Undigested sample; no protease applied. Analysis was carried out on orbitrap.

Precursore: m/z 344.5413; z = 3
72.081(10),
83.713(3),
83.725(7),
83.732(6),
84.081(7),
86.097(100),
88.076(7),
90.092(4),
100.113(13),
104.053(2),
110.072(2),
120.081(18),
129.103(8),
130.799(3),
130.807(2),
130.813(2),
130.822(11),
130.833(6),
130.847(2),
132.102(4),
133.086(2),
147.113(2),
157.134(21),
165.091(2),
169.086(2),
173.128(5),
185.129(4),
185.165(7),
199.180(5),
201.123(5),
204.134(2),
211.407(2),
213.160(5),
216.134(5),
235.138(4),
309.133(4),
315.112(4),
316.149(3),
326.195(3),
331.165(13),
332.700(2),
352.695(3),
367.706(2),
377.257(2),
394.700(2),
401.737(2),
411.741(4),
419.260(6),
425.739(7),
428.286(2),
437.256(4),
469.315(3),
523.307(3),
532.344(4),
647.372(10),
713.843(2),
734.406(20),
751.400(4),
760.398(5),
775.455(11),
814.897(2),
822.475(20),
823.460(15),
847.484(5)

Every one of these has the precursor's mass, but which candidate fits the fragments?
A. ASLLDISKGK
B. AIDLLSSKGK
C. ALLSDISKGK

Selected: C, ALLSDISKGK. The b and y ions that match come to 5 for A, 5 for B and 9 for C.

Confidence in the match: almost certain
Fragment assignments: {"y1 +K": 147.113, "y2 +G": 204.134, "y4 +SK": 419.260, "y5 +I": 532.344, "y6 +D": 647.372, "y7 +S": 734.406, "y7++": 367.706, "y8 +L": 847.484, "b2 +AL": 185.129, "y1-H2O": 129.103, "a2": 157.134, "internal-LSD": 316.149, "imm K-NH3": 84.081, "imm L/I": 86.097}